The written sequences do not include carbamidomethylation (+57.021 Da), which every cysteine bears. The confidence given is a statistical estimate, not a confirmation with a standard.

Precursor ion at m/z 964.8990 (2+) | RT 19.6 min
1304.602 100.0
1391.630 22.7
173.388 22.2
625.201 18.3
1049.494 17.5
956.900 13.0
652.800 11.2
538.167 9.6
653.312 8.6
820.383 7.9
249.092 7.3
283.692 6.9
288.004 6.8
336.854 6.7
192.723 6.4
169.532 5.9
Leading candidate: M[Oxidation]TCESPGTGATNCGAGVSR, probability 90%
Modified residues: oxidation on M1
Calculated monoisotopic mass: 1927.7822 Da
Precursor mass error: +0.6 ppm
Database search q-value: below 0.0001
Protein match: Periplasmic oligopeptide-binding protein (oppA, A0A0D8FXN5)
Protein positions: 441-459
Species: Ferrimicrobium acidiphilum
Neutral mass: 1927.783 Da
Peptide ends: one end was not made by the enzyme
Order not fixed by the main ion series: M1-T2, C3-E4, P6-T8, G9-T11, N12-R19
Annotated peaks: 249.092 b2, 538.167 b4, 625.201 b5, 652.800 y14++, 820.383 y8, 1049.494 y11, 1304.602 y14, 1391.630 y15

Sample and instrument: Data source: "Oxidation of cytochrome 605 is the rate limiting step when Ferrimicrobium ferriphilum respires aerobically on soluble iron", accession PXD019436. Organism(s): Ferrimicrobium acidiphilum DSM 19497. The sample: run type: fraction series; strain: DSM 19497; material: cells; fraction: basic reverse phase fraction 04. Cleavage enzyme: trypsin. Fragmentation by HCD; spectra measured on Orbitrap Fusion.